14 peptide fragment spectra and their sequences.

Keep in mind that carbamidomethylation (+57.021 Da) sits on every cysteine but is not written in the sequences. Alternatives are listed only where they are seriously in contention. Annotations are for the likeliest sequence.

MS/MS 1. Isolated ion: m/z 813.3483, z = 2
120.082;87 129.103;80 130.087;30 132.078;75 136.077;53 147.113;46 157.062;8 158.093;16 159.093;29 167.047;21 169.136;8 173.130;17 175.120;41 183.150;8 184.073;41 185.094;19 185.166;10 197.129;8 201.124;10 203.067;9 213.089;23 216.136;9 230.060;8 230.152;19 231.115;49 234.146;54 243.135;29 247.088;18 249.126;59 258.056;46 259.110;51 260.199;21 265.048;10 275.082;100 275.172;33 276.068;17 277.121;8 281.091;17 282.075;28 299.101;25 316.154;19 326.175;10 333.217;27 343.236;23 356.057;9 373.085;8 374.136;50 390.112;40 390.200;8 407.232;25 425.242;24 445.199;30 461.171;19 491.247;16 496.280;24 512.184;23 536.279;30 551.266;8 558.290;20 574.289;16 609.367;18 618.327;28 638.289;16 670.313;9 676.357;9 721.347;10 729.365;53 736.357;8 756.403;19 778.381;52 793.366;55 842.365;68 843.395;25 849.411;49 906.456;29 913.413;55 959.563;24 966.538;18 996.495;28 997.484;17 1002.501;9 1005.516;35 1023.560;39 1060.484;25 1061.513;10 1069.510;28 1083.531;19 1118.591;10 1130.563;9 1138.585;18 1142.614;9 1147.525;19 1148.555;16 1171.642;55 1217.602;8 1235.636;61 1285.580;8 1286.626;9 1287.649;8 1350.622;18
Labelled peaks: 120.082 = Imm-F | 129.103 = y1-H2O+ | 130.087 = y1-NH3+ | 147.113 = y1+ | 201.124 = y2-NH3+ | 249.126 = a2+ | 259.110 = b2-H2O+ | 275.172 = y3+ | 277.121 = b2+ | 374.136 = b3-H2O+ | 390.200 = y4+ | 461.171 = b4-H2O+ | 491.247 = y5+ | 574.289 = y6-CH4SO+ | 638.289 = y6+ | 778.381 = y8-CH4SO+ | 842.365 = y8+ | 849.411 = y9-CH4SO+ | 913.413 = y9+ | 1060.484 = y10+ | 1147.525 = y11+ | 1285.580 = y13-CH4SO+
Peptide candidates:
* EFDSSFAGFM(ox)TDGAK (prob. 0.99)
Error: +6.5 ppm

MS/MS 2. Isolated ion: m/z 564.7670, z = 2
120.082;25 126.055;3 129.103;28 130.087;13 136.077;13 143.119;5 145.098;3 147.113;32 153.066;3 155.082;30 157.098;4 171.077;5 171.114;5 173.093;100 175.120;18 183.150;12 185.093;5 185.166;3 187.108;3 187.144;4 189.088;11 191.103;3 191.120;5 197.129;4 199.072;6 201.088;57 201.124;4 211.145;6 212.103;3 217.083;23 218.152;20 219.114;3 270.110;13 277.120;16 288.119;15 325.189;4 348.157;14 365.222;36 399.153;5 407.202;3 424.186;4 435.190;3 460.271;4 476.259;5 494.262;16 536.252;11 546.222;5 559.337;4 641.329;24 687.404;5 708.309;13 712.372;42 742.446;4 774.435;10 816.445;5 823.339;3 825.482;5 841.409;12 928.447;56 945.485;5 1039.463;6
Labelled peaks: 120.082 = Imm-F | 129.103 = y1-H2O+ | 130.087 = y1-NH3+ | 147.113 = y1+ | 173.093 = a2+ | 189.088 = int ES-CO | 191.120 = int AF-CO | 199.072 = int ES-H2O | 201.088 = b2+ | 201.124 = y2-NH3+ | 217.083 = int ES | 218.152 = y2+ | 219.114 = int AF | 270.110 = b3-H2O+ | 277.120 = int FE | 288.119 = b3+ | 348.157 = int EAF | 365.222 = y3+ | 399.153 = b4-H2O+ | 424.186 = int FEF | 435.190 = int SEAF | 476.259 = y4-H2O+ | 494.262 = y4+ | 641.329 = y5+ | 712.372 = y6+ | 841.409 = y7+ | 928.447 = y8+ | 1039.463 = y9-H2O+
Peptide candidates:
* AESEAFEFAK (prob. 0.99)
Error: +5.3 ppm

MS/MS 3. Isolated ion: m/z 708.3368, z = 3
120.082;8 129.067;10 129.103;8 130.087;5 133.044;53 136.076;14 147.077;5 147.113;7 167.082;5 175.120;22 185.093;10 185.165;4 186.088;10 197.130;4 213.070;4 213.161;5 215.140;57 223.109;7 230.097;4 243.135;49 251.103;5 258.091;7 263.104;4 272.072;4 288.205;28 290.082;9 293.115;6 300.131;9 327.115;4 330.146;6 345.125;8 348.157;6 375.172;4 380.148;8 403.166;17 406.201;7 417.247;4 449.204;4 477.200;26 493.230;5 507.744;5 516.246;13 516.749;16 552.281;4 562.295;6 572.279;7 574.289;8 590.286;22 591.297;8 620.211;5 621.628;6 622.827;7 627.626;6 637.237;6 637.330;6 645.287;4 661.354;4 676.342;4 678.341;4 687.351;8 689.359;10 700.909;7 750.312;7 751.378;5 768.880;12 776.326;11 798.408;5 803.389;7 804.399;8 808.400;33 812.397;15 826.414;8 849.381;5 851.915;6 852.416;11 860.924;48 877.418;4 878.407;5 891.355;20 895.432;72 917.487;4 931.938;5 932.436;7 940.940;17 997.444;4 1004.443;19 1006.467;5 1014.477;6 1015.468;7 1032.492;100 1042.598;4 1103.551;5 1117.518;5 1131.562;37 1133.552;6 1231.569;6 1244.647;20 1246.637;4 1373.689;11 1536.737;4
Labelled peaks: 133.044 = Imm-C(cam) | 136.076 = Imm-Y | 167.082 = int PS-H2O | 175.120 = y1+ | 185.093 = int PS | 185.165 = int LV-CO | 213.161 = int LV | 215.140 = a2+ | 223.109 = int SY-CO | 230.097 = int CP-CO | 243.135 = b2+ | 251.103 = int SY | 258.091 = int CP | 272.072 = int EC-H2O | 288.205 = y2+ | 290.082 = int EC | 293.115 = int YE | 327.115 = int CPS-H2O | 330.146 = int PSY-H2O | 345.125 = int CPS | 348.157 = int PSY | 375.172 = a3+ | 380.148 = int SYE | 403.166 = b3+ | 406.201 = int YEL | 417.247 = y3+ | 477.200 = int PSYE | 493.230 = int SYEL | 507.744 = y9-H2O++ | 516.749 = y9++ | 574.289 = y15+++ | 590.286 = int PSYEL | 622.827 = y11++ | 627.626 = y16+++ | 637.330 = y5+ | 678.341 = y12-H2O++ | 687.351 = y12++ | 689.359 = int PSYELV | 750.312 = b6+ | 751.378 = y6+ | 768.880 = y13++ | 803.389 = y14-H2O++ | 808.400 = y7+ | 812.397 = y14++ | 851.915 = y15-H2O++ | 852.416 = y15-NH3++ | 860.924 = y15++ | 877.418 = y8-H2O+ | 878.407 = y8-NH3+ | 895.432 = y8+ | 931.938 = y16-H2O++ | 932.436 = y16-H2O++ isotope | 940.940 = y16++ | 1014.477 = y9-H2O+ | 1015.468 = y9-NH3+ | 1032.492 = y9+ | 1131.562 = y10+ | 1244.647 = y11+ | 1373.689 = y12+
Peptide candidates:
* IECPSYELVHSGNGYEIR (prob. 0.99)
Error: +4.5 ppm

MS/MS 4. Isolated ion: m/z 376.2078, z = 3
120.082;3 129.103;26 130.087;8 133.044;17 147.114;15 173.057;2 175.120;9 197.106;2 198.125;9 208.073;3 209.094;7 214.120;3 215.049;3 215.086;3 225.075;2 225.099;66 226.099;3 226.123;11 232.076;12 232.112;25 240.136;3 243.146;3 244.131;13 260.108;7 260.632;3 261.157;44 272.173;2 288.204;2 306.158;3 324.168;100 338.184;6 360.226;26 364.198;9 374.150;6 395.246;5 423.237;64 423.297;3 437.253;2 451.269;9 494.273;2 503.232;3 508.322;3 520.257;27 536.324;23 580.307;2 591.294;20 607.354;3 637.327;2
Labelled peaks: 129.103 = y1-H2O+ | 130.087 = y1-NH3+ | 133.044 = Imm-C(cam) | 147.114 = y1+ | 197.106 = a2+ | 214.120 = int VN | 225.099 = b2+ | 232.076 = int AC | 232.112 = int CV-CO | 243.146 = y2-H2O+ | 244.131 = y2-NH3+ | 260.108 = int CV | 260.632 = y4++ | 261.157 = y2+ | 306.158 = b3-H2O+ | 324.168 = b3+ | 360.226 = y3+ | 374.150 = int CVN | 423.237 = b4+ | 503.232 = y4-NH3+ | 520.257 = y4+ | 536.324 = b5+ | 591.294 = y5+ | 607.354 = b6+
Peptide candidates:
* SHVVLACVNK (prob. 0.99)
Error: +4.5 ppm

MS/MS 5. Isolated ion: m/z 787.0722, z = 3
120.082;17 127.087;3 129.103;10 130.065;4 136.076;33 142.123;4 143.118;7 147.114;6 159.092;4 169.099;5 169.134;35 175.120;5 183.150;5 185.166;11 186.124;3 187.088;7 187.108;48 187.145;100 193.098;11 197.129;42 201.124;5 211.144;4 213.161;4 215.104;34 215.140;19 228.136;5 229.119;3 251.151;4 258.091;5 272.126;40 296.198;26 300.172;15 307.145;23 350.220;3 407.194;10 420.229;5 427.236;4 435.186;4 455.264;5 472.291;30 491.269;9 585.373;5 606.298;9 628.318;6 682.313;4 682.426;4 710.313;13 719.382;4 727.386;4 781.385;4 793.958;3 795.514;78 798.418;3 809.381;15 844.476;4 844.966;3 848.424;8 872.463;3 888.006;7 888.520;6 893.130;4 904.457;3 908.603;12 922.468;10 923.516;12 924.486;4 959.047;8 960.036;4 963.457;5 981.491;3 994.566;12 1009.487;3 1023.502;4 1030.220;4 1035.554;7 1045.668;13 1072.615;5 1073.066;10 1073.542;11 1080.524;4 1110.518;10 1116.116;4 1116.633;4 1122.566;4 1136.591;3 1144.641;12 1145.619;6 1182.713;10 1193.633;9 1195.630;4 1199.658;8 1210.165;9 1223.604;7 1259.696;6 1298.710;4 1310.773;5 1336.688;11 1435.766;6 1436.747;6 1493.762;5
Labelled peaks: 120.082 = Imm-F | 129.103 = y1-H2O+ | 147.114 = y1+ | 187.145 = a2+ | 197.129 = b2-H2O+ | 215.140 = b2+ | 307.145 = y2+ | 350.220 = int LHV | 420.229 = y3+ | 491.269 = y4+ | 606.298 = y5+ | 719.382 = y6+ | 781.385 = parent-NH3+++ | 848.424 = y7+ | 963.457 = y8+ | 1023.502 = b10+ | 1110.518 = y9+ | 1136.591 = b11+ | 1223.604 = y10+ | 1336.688 = y11+ | 1435.766 = y12+ | 1493.762 = b14-H2O+
Peptide candidates:
* TLGDASELHVIIFDEIDAICK (prob. 0.99)
Error: +7.2 ppm

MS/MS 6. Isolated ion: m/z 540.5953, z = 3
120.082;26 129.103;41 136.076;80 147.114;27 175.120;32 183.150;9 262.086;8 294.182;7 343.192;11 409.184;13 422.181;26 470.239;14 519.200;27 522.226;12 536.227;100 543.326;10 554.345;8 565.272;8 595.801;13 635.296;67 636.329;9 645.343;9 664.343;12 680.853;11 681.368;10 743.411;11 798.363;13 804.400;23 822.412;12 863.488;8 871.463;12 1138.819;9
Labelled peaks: 129.103 = a2+ | 136.076 = Imm-Y | 175.120 = y1+ | 409.184 = b4+ | 422.181 = y3+ | 519.200 = y4-NH3+ | 536.227 = y4+ | 565.272 = b6+ | 635.296 = y5+ | 664.343 = b7+ | 798.363 = y6+ | 804.400 = b9-H2O+ | 822.412 = b9+
Peptide candidates:
* VGDHVGVGTYVNSCR (prob. 0.99)
Error: +7.3 ppm

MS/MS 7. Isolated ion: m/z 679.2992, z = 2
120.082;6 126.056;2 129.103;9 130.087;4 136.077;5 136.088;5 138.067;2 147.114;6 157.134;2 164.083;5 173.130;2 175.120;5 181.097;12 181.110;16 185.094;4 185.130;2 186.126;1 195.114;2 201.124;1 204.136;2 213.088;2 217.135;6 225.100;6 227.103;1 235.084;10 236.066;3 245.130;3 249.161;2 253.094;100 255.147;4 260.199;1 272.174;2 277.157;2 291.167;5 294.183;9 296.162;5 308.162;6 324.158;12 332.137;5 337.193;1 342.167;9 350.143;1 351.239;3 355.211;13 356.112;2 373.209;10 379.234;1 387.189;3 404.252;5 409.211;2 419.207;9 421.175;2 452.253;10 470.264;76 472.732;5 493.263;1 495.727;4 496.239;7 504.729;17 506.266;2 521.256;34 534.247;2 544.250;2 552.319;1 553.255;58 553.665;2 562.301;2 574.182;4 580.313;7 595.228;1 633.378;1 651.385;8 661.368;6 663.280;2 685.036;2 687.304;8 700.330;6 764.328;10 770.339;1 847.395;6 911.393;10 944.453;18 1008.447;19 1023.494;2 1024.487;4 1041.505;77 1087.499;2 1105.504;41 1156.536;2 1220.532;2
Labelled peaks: 120.082 = Imm-F | 175.120 = y1+ | 225.100 = a2+ | 235.084 = b2-H2O+ | 253.094 = b2+ | 255.147 = y2-NH3+ | 272.174 = y2+ | 355.211 = y3-CH4SO+ | 419.207 = y3+ | 472.732 = y8-CH4SO++ | 495.727 = y8-H2O++ | 504.729 = y8++ | 521.256 = y9-CH4SO++ | 544.250 = y9-H2O++ | 553.255 = y9++ | 663.280 = y5+ | 687.304 = int PPFTED | 700.330 = y6-CH4SO+ | 764.328 = y6+ | 847.395 = y7-CH4SO+ | 911.393 = y7+ | 944.453 = y8-CH4SO+ | 1008.447 = y8+ | 1041.505 = y9-CH4SO+ | 1087.499 = y9-H2O+ | 1105.504 = y9+ | 1156.536 = y10-CH4SO+ | 1220.532 = y10+
Peptide candidates:
* HDPPFTEDM(ox)PR (prob. 0.99)
Error: +5.1 ppm

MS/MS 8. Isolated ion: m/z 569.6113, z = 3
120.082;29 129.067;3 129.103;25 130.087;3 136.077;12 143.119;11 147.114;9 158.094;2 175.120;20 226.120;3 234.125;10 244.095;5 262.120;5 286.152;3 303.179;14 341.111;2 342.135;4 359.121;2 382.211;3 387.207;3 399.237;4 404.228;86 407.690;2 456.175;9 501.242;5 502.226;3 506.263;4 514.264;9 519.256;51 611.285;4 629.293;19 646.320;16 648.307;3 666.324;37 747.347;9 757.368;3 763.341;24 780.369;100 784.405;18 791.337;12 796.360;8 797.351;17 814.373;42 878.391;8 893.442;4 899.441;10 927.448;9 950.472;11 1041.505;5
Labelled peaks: 120.082 = Imm-F | 129.067 = int GA | 158.094 = y1-NH3+ | 175.120 = y1+ | 226.120 = b2-NH3+ | 234.125 = int NF-CO | 244.095 = int DQ | 262.120 = int NF | 286.152 = y3-NH3+ | 303.179 = y3+ | 359.121 = int DDQ | 382.211 = b4-NH3+ | 399.237 = b4+ | 404.228 = y4+ | 407.690 = b8++ | 501.242 = y5-H2O+ | 502.226 = y5-NH3+ | 514.264 = b5+ | 519.256 = y5+ | 611.285 = b6-H2O+ | 629.293 = b6+ | 648.307 = y6-H2O+ | 666.324 = y6+ | 763.341 = y7-NH3+ | 780.369 = y7+ | 796.360 = b8-H2O+ | 797.351 = b8-NH3+ | 814.373 = b8+ | 893.442 = y8+ | 927.448 = b9+ | 950.472 = y9+ | 1041.505 = b10+
Peptide candidates:
* KNGVDDQGINFDTGAR (prob. 0.99)
Error: +5.9 ppm

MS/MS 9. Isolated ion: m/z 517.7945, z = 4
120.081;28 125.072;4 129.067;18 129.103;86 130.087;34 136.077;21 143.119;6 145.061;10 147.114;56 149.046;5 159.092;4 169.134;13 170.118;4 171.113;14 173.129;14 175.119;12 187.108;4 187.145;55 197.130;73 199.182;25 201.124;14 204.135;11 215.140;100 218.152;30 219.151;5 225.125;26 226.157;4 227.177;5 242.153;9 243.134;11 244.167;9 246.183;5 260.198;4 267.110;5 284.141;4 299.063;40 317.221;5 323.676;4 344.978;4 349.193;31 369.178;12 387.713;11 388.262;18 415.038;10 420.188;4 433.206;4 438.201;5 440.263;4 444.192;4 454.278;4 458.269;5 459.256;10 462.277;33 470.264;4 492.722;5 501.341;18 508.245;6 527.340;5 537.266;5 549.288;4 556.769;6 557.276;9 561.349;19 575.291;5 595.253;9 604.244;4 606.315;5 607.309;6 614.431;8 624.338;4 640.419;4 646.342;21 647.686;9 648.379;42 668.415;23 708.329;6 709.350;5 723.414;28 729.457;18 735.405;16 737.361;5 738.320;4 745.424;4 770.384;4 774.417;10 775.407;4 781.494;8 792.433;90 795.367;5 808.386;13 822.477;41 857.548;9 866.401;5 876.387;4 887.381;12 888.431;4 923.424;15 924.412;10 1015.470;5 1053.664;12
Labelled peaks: 129.103 = y1-H2O+ | 130.087 = y1-NH3+ | 147.114 = y1+ | 159.092 = Imm-W | 226.157 = b2+ | 260.198 = y2+ | 388.262 = y4+ | 501.341 = y5+ | 508.245 = b8++ | 527.340 = y10++ | 556.769 = b9++ | 606.315 = b10++ | 614.431 = y6+ | 729.457 = y7+ | 775.407 = b13-H2O++ | 857.548 = y8+ | 1015.470 = b8+ | 1053.664 = y10+
Peptide candidates:
* KPWAHEHEPVKDLLGAIK (prob. 0.90)
Error: +10.8 ppm

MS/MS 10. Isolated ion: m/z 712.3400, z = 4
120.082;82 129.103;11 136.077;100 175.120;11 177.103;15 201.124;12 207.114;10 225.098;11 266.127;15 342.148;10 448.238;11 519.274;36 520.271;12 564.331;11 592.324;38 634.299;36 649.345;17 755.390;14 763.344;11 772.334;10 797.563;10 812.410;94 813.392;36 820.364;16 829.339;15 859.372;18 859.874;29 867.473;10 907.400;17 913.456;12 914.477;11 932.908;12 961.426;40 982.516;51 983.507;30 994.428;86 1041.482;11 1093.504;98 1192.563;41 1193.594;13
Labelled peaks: 120.082 = Imm-F | 136.077 = Imm-Y | 175.120 = y1+ | 225.098 = int SH | 266.127 = b3+ | 448.238 = y3+ | 519.274 = y4+ | 564.331 = a7+ | 592.324 = b7+ | 634.299 = y5+ | 755.390 = b8+ | 763.344 = y6+ | 812.410 = b9+ | 820.364 = y7+ | 859.372 = y16++ | 859.874 = y16++ isotope | 907.400 = y8+ | 932.908 = y17++ | 961.426 = y18++ | 982.516 = b11+ | 994.428 = y9+ | 1093.504 = y10+ | 1192.563 = y11+
Peptide candidates:
* GAHLGGVYGLGFADDSHVVSSGEDACIR (prob. 0.99)
Error: +7.7 ppm

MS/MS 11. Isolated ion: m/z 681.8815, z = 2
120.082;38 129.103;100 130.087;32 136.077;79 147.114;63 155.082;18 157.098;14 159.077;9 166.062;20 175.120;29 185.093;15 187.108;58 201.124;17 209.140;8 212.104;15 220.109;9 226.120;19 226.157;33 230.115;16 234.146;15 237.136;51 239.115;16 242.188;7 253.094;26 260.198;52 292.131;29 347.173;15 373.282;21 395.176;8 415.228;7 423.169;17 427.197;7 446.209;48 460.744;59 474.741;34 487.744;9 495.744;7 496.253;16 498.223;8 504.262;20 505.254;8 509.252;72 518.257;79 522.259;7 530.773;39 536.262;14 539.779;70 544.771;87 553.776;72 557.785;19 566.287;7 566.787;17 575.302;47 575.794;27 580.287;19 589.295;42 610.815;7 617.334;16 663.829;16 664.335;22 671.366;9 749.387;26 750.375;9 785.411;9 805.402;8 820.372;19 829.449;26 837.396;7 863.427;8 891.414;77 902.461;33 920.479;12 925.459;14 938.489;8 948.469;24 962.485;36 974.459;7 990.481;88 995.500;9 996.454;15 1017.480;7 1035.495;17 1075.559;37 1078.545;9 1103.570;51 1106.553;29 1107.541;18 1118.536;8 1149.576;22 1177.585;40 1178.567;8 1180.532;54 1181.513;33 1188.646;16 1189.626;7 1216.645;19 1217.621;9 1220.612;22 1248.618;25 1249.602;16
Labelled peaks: 120.082 = Imm-F | 129.103 = y1-H2O+ | 130.087 = y1-NH3+ | 147.114 = y1+ | 242.188 = y2-H2O+ | 260.198 = y2+ | 373.282 = y3+ | 446.209 = b8++ | 495.744 = b9++ | 820.372 = b7+ | 891.414 = b8+ | 962.485 = a9+ | 990.481 = b9+ | 1103.570 = b10+ | 1188.646 = y11-H2O+ | 1189.626 = y11-NH3+ | 1216.645 = b11+
Peptide candidates:
* RSNSNFNAVILK (prob. 0.90)
Error: +5.1 ppm

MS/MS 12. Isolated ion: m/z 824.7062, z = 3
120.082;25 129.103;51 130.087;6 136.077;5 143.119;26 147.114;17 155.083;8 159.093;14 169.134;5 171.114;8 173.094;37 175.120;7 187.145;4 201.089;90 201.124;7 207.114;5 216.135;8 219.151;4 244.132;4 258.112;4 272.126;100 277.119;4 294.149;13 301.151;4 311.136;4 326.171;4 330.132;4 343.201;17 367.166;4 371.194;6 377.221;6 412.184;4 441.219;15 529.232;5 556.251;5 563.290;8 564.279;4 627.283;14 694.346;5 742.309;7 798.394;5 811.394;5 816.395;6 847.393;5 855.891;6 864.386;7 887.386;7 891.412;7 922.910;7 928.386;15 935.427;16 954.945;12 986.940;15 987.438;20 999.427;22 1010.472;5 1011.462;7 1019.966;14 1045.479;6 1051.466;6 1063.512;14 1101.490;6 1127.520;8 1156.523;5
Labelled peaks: 120.082 = Imm-F | 129.103 = y1-H2O+ | 130.087 = y1-NH3+ | 143.119 = int AV-CO | 147.114 = y1+ | 159.093 = Imm-W | 171.114 = int AV | 173.094 = a2+ | 201.089 = b2+ | 244.132 = a3+ | 258.112 = int EGA | 272.126 = b3+ | 277.119 = y2-NH3+ | 294.149 = y2+ | 301.151 = int GAAT | 343.201 = a4+ | 371.194 = b4+ | 377.221 = y3-CH4SO+ | 441.219 = y3+ | 556.251 = y4+ | 627.283 = y5+ | 742.309 = y6+ | 887.386 = y15++ | 922.910 = y16++ | 928.386 = y7+ | 935.427 = y8-CH4SO+ | 954.945 = y18-CH4SO++ | 986.940 = y18++ | 987.438 = y18++ isotope | 999.427 = y8+ | 1051.466 = y19++ | 1127.520 = y9+
Peptide candidates:
* AEAVEGAATSDDDLKAWDADFM(ox)K (prob. 0.99)
Error: +6.8 ppm

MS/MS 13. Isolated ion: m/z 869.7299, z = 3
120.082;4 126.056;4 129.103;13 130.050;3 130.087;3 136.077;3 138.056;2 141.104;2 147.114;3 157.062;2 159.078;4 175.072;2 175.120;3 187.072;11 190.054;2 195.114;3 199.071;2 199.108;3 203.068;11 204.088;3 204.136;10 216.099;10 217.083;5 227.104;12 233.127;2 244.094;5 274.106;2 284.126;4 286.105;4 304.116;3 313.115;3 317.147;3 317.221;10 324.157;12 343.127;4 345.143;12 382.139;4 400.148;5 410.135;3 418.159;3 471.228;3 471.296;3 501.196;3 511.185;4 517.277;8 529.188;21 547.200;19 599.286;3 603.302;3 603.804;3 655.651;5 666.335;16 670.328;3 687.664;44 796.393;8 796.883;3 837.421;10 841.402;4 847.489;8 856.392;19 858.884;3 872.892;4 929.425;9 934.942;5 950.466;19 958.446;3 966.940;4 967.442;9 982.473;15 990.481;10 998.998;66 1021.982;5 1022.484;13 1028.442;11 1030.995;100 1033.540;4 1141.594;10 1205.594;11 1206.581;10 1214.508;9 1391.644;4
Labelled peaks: 120.082 = Imm-F | 129.103 = y1-H2O+ | 130.087 = y1-NH3+ | 147.114 = y1+ | 175.072 = a2+ | 203.068 = b2+ | 204.136 = y2+ | 216.099 = int TGG | 244.094 = int GGE | 274.106 = int DTG | 284.126 = int GEP | 286.105 = b3-H2O+ | 304.116 = b3+ | 317.221 = y3+ | 324.157 = int EPP | 343.127 = b4-H2O+ | 345.143 = int TGGE | 400.148 = b5-H2O+ | 418.159 = b5+ | 471.228 = int PPEF | 517.277 = y9++ | 529.188 = b6-H2O+ | 547.200 = b6+ | 599.286 = int PPEFGA | 603.302 = y11++ | 603.804 = y11++ isotope | 847.489 = y7+ | 950.466 = y19-CH4SO++ | 982.473 = y19++ | 998.998 = y20-CH4SO++ | 1021.982 = y20-H2O++ | 1022.484 = y20-NH3++ | 1030.995 = y20++ | 1033.540 = y9+ | 1205.594 = y11+ | 1391.644 = y13+
Peptide candidates:
* SDTGGEPPEFGAAADGDADRNM(ox)ILGK (prob. 0.90)
Error: +4.8 ppm

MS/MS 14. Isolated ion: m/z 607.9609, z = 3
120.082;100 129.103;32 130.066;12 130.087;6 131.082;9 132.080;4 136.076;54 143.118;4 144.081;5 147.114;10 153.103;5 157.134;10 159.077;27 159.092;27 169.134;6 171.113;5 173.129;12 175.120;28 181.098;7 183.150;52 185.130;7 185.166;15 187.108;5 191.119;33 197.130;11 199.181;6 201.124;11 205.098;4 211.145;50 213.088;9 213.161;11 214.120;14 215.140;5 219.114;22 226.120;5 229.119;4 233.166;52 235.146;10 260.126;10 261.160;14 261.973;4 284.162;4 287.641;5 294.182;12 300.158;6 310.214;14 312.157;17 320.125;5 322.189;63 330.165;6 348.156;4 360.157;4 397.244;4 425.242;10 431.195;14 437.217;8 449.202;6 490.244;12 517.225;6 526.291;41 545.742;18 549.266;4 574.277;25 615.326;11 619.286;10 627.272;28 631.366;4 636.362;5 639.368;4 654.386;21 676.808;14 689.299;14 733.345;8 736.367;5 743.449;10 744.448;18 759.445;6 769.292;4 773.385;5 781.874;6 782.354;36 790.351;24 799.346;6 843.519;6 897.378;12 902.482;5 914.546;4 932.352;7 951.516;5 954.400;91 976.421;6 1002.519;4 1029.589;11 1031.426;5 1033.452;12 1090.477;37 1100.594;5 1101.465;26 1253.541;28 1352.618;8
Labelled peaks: 120.082 = Imm-F | 131.082 = a2+ | 136.076 = Imm-Y | 159.077 = b2+ | 159.092 = Imm-W | 175.120 = y1+ | 219.114 = y3++ | 260.126 = b3+ | 287.641 = y4++ | 310.214 = int PLV | 322.189 = y2+ | 437.217 = y3+ | 517.225 = y8++ | 545.742 = y9++ | 574.277 = y4+ | 627.272 = y10++ | 676.808 = y11++ | 689.299 = y5+ | 733.345 = y12++ | 781.874 = y13++ | 790.351 = y6+ | 976.421 = y7+ | 1033.452 = y8+ | 1090.477 = y9+ | 1253.541 = y10+ | 1352.618 = y11+
Peptide candidates:
* TGTPLVYGGWTDHDFR (prob. 0.99)
Error: +6.9 ppm

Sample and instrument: In terms of species, the sample is from Arabidopsis thaliana. Digestion protease: trypsin. Spectra were acquired on Q Exactive.